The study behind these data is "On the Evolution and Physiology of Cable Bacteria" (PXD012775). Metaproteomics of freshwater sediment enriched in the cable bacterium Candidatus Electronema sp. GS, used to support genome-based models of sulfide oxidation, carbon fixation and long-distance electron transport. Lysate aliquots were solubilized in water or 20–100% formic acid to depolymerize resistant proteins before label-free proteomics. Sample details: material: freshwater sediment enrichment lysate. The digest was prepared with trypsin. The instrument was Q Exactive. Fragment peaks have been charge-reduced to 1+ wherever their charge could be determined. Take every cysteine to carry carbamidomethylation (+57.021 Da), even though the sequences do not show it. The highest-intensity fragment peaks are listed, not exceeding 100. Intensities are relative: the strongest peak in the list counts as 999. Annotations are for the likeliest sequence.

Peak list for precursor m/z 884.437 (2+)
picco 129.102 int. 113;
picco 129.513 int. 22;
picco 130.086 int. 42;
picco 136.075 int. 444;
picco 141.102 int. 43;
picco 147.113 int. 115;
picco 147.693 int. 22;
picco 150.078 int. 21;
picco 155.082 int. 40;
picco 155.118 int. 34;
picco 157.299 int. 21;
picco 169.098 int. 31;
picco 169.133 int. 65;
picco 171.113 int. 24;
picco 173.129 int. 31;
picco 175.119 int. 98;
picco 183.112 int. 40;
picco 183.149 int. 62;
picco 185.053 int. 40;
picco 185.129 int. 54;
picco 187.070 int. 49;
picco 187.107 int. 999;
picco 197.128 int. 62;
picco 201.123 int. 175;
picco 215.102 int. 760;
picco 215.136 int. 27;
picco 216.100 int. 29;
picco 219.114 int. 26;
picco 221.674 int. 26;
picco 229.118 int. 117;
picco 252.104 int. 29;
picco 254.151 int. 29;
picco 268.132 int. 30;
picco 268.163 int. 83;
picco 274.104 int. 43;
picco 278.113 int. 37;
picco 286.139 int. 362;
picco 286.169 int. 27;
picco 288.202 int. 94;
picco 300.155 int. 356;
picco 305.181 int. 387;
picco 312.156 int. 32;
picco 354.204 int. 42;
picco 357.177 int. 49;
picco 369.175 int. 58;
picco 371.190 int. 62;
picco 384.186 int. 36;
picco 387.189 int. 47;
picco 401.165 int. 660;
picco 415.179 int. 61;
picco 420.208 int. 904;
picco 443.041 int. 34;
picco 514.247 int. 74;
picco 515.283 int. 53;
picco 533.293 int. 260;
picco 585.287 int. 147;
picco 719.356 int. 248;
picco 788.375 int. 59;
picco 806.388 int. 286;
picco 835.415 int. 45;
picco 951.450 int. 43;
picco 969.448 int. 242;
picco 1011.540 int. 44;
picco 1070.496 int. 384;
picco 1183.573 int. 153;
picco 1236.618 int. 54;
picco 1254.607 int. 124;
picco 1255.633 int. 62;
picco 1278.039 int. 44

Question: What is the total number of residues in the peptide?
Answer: Residues: 17.

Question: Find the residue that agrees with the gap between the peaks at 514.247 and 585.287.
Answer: The distance between the peaks is 71.040, which fits the residue mass of alanine (A), 71.037.

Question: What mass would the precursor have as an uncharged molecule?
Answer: A neutral mass of 1766.859 Da follows from (m/z − 1.00728) × 2.

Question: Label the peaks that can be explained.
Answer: a2 187.107; y4 420.208; b2 215.102; b4 401.165; Y immonium 136.075; y3 305.181; y10 1070.496; b3 286.139; int. ADI 300.155; y8 806.388; y5 533.293; y7 719.356; y9 969.448; int. DI-CO 201.123; y11 1183.573; b6 585.287; y12 1254.607; int. DI 229.118; y1 147.113; y1-H2O 129.102; b5 514.247; int. LT-H2O 197.128; int. ADIA 371.190; int. GELN(deam) 415.179; y8-H2O 788.375; int. IA 185.129; y12-H2O 1236.618; y5-H2O 515.283; int. AD 187.070; int. SGEL 387.189; int. SGE 274.104; y1-NH3 130.086; b3-H2O 268.132; int. LT 215.136; int. VA 171.113

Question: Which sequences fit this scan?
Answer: DVADIALTYSGELN(deam)GTK - confident, 99%

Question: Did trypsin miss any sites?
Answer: Count: 0.

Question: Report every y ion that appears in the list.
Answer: y1, y3, y4, y5, y7, y8, y9, y10, y11 and y12.

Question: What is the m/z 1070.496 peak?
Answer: Peak at m/z 1070.496, assigned y10: the last 10 residues (TYSGELNGTK), charge 1+.

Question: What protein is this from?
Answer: Outer membrane protein (Porin) (CDV28_11321, A0A521G1U5), residues 223 to 239.